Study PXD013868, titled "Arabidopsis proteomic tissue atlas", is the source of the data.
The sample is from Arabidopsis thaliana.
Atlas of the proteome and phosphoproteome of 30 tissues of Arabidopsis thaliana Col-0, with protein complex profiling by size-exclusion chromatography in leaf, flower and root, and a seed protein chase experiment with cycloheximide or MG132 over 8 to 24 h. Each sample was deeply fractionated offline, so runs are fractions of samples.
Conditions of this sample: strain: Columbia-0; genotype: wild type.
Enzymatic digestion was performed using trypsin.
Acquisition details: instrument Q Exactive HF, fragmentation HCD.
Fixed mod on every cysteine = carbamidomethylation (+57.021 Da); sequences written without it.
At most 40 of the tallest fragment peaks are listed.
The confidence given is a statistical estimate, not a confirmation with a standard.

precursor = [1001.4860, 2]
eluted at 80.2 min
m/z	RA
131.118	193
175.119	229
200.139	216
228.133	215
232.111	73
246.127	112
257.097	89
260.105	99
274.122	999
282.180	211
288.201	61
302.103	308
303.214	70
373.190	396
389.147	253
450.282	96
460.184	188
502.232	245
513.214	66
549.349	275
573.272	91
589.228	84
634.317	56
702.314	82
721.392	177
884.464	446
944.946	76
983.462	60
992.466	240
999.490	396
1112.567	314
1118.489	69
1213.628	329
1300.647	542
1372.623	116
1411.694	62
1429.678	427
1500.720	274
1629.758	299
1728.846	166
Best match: ICVEAESTLDYGDVFKR 0.99
Chemical formula: C87H136N22O30S; Precursor error: +3.0 ppm; Backbone bonds with an ion: 15 of 16; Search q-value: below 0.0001; Source protein: Pyruvate kinase (AXX17_At5g55530, A0A178UH02); Residues: 339-355
Fragment assignments: 274.122 = b2 | 1300.647 = y11 | 884.464 = y7 | 1429.678 = y12 | 999.490 = y8 | 373.190 = b3 | 1213.628 = y10 | 1112.567 = y9 | 1629.758 = y14 | 549.349 = y4 | 1500.720 = y13 | 389.147 = internal CVE | 502.232 = b4 | 992.466 = precursor-H2O^2 | 175.119 = y1 | 460.184 = internal CVEA | 721.392 = y6 | 1728.846 = y15 | 246.127 = a2 | 260.105 = internal CV | 450.282 = y3 | 573.272 = b5 | 702.314 = b6 | 944.946 = y16^2 | 232.111 = internal CV-CO | 303.214 = y2 | 1118.489 = b10 | 1411.694 = y12-H2O